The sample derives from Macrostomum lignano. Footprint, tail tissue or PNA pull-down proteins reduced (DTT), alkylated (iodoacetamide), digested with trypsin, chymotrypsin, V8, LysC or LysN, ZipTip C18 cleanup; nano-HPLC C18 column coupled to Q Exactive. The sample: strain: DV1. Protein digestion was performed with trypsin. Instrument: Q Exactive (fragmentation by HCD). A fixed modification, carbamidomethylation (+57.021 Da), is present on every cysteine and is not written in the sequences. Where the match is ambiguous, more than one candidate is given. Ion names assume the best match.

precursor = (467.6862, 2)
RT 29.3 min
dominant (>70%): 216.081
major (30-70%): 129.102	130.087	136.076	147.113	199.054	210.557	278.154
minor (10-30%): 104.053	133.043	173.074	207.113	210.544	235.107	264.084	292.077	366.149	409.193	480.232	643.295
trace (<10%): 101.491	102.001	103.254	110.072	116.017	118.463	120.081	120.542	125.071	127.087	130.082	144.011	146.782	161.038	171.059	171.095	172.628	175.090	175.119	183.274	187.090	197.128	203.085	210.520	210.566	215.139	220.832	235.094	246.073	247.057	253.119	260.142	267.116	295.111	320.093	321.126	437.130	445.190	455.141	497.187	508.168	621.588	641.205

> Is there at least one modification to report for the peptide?
None.

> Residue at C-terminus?
Lysine, symbol K.

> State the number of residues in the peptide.
7 residues long.

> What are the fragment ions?
m/z 104.053: imm. M
m/z 129.102: y1-H2O
m/z 130.087: y1-NH3
m/z 133.043: a1
m/z 136.076: imm. Y
m/z 147.113: y1
m/z 260.142: y2-H2O
m/z 264.084: a2
m/z 278.154: y2
m/z 292.077: b2
m/z 366.149: MYA internal
m/z 409.193: y3
m/z 437.130: b3-H2O
m/z 455.141: b3
m/z 480.232: y4
m/z 497.187: MYAM internal
m/z 508.168: b4-H2O
m/z 643.295: y5

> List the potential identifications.
CMYAMMK (confidence 99%)

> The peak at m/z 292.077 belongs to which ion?
The peak at m/z 292.077 is b2: the first 2 residues (CM), charge 1+.

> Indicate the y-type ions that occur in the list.
y1, y2, y3, y4 and y5.